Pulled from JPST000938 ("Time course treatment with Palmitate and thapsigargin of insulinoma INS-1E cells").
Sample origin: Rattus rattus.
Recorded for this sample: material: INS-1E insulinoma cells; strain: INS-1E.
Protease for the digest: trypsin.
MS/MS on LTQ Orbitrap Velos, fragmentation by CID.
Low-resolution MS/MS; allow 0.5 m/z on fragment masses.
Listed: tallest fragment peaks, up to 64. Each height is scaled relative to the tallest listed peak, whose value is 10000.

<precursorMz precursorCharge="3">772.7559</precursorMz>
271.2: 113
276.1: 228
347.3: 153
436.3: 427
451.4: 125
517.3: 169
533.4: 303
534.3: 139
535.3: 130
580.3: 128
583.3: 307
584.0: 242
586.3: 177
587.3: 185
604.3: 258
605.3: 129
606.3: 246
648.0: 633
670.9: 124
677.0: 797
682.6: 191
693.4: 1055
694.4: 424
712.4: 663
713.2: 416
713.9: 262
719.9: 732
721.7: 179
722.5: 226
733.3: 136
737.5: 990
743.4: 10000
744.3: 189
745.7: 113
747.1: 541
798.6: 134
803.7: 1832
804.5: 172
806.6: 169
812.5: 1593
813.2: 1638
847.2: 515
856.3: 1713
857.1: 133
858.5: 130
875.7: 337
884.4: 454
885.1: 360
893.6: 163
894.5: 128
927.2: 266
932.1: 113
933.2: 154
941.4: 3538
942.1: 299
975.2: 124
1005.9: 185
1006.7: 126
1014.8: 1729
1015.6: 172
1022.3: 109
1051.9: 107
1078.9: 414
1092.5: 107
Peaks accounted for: y4 436.3, y6 +GL 606.3, y7 +S 693.4, b1 +[iTRAQ8plex]-K[iTRAQ8plex] 737.5, b6++ 648.0, b9++ +ESI 812.5, b10++ +S 856.3, b11++ +G 884.4, b12++ +L 941.4, b13++ +M[Oxidation] 1014.8, b14++ +Q 1078.9, b15+++ +A 743.4, b8-H2O++ 747.1, b9-H2O++ 803.7, y7 M+1 694.4
Matches: {"[iTRAQ8plex]-K[iTRAQ8plex]LSEVEESISGLM[Oxidation]QAA": "high, 99%"}
Modified residues: an iTRAQ 8-plex tag on the N-terminus, an iTRAQ 8-plex tag on K1 and oxidation on M13
Molecular formula: C85[13C]14H170N24[15N]2O34S
Theoretical neutral mass: 2315.2504 Da
Matched intensity: 67%
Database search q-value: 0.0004
Precursor neutral mass: 2315.246 Da